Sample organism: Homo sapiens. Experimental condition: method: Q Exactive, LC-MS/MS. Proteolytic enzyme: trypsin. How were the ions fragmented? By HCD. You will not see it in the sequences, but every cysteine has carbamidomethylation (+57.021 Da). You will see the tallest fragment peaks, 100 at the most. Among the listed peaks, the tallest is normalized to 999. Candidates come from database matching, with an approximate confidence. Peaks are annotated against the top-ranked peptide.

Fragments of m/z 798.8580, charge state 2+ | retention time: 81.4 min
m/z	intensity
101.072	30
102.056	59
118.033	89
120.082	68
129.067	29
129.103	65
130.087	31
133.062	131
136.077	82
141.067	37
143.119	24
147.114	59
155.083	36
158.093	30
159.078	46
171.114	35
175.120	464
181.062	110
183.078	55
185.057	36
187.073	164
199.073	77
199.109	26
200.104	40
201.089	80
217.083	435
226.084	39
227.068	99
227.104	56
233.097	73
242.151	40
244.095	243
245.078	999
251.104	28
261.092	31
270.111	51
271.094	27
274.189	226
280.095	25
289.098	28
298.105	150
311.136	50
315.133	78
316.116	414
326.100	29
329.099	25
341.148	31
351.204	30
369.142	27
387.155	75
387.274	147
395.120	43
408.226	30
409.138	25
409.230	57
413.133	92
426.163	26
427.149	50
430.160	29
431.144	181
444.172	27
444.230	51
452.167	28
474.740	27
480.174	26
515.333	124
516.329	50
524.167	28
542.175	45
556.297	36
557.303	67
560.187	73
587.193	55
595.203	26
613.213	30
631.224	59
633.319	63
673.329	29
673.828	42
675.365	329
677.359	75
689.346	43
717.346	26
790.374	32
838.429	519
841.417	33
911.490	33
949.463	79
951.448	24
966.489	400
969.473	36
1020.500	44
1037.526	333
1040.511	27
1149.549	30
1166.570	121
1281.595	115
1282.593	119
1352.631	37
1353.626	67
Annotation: 245.078 [b2+] | 838.429 [y6+] | 175.120 [y1+] | 217.083 [a2+] | 316.116 [b3+] | 966.489 [y7+] | 1037.526 [y8+] | 675.365 [y5+] | 274.189 [y2+] | 431.144 [b4+] | 187.073 [AD internal] | 298.105 [b3-H2O+] | 387.274 [y3+] | 515.333 [y4+] | 1166.570 [y9+] | 1282.593 [y10+ M+1] | 1281.595 [y10+] | 227.068 [b2-H2O+] | 413.133 [b4-H2O+] | 136.077 [imm(Y)] | 201.089 [Q[Deamidated]A internal] | 949.463 [y7-NH3+] | 387.155 [ADEA internal] | 560.187 [b5+] | 102.056 [imm(E)] | 631.224 [b6+] | 159.078 [AD-CO internal] | 542.175 [b5-H2O+] | 1020.500 [y8-NH3+] | 200.104 [AQ internal] | 242.151 [QL internal] | 1352.631 [y11+] | 158.093 [y1-NH3+] | 613.213 [b6-H2O+] | 1149.549 [y9-NH3+] | 101.072 [imm(Q)] | 289.098 [CQ internal] | 444.172 [DEAQ internal]
Assignment: DQ[Deamidated]ADEAQYCQLVR - 99%
Modified residues: deamidation on Q2 | Chemical formula: C65H101N19O26S | Calculated monoisotopic mass: 1595.6886 Da | Precursor error: +8.0 ppm | Species: Homo sapiens | Precursor neutral mass: 1595.701 Da